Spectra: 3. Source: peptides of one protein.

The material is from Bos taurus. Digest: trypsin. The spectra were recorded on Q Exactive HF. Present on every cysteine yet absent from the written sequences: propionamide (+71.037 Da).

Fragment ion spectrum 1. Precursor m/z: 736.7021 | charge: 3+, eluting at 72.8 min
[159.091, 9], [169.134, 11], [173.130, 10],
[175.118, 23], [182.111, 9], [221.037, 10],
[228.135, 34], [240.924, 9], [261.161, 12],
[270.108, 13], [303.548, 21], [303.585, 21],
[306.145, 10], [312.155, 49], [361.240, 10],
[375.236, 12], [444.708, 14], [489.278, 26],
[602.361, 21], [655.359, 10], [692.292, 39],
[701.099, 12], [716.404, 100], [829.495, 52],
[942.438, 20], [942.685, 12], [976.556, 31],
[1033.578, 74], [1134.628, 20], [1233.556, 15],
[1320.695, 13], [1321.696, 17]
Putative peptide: VQGDYEPVDATGFININSLR
ID confidence: 99%
What each peak is: 175.118 (y1); 375.236 (y3); 489.278 (y4); 602.361 (y5); 716.404 (y6); 829.495 (y7); 976.556 (y8); 1033.578 (y9); 1134.628 (y10); 1320.695 (y12); 228.135 (b2); 692.292 (b6); 261.161 (int(FI)); 306.145 (int(TGF)); 312.155 (int(PVD)); 1321.696 (y12 isotope)

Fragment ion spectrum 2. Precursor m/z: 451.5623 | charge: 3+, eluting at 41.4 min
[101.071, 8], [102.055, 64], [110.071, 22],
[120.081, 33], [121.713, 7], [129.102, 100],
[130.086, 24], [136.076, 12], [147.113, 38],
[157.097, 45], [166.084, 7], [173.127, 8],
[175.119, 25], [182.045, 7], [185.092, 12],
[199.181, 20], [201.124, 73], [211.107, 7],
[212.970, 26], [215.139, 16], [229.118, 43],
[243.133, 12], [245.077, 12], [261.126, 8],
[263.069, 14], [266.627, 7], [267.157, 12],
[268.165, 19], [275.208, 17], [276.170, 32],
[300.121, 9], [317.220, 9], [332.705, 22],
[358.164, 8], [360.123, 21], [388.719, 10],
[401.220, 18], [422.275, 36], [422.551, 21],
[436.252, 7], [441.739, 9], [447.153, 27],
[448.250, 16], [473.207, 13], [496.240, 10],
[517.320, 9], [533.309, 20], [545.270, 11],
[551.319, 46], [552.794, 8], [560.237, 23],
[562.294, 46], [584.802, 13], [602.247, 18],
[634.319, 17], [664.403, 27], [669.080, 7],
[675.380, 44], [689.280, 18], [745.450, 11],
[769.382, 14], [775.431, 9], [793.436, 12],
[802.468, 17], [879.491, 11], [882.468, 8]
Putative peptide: SPDM[Oxidation]LEIEFKK
ID confidence: 99%
What each peak is: 147.113 (y1); 275.208 (y2); 422.275 (y3); 551.319 (y4); 664.403 (y5); 332.705 (y5++); 584.802 (y9++); 422.551 (y10+++); 185.092 (b2); 300.121 (b3); 447.153 (b4); 560.237 (b5); 689.280 (b6); 129.102 (y1-H2O); 130.086 (y1-NH3); 533.309 (y4-H2O); 267.157 (y4-H2O++); 775.431 (y6-H2O); 496.240 (b5-CH4SO); 157.097 (a2); 360.123 (int(PDM[Oxidation])); 473.207 (int(PDM[Oxidation]L)); 602.247 (int(PDM[Oxidation]LE)); 102.055 (Imm-E); 120.081 (Imm-F)

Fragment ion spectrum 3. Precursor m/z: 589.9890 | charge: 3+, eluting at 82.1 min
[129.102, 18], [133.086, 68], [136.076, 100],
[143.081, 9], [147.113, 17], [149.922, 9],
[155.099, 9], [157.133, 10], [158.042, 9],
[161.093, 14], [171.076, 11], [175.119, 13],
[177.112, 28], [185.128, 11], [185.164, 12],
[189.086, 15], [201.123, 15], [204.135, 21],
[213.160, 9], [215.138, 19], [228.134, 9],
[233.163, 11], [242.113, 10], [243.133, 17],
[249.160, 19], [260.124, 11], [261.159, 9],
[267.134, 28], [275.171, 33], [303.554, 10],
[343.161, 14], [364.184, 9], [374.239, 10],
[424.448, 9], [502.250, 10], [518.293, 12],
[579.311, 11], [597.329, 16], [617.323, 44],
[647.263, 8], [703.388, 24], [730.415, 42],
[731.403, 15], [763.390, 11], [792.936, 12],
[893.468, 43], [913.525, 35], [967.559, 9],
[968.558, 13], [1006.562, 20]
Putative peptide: STALELFLYLNEVAGK
ID confidence: 99%
What each peak is: 147.113 (y1); 204.135 (y2); 275.171 (y3); 374.239 (y4); 617.323 (y6); 730.415 (y7); 893.468 (y8); 1006.562 (y9); 189.086 (b2); 260.124 (b3); 502.250 (b5); 129.102 (y1-H2O); 171.076 (b2-H2O); 242.113 (b3-H2O); 597.329 (b6-H2O); 161.093 (a2); 157.133 (int(AL-CO)); 185.128 (int(AL)); 215.138 (int(LE-CO)); 228.134 (int(LN)); 233.163 (int(LF-CO)); 243.133 (int(LE)); 261.159 (int(LF)); 343.161 (int(NEV)); 136.076 (Imm-Y)

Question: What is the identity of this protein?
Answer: Argininosuccinate synthase (ASS1, P14568).

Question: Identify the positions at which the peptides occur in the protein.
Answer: SPDMLEIEFKK (219-229), STALELFLYLNEVAGK (245-260), VQGDYEPVDATGFININSLR (379-398).

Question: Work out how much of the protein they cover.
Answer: They cover 47 of 412 residues (11%).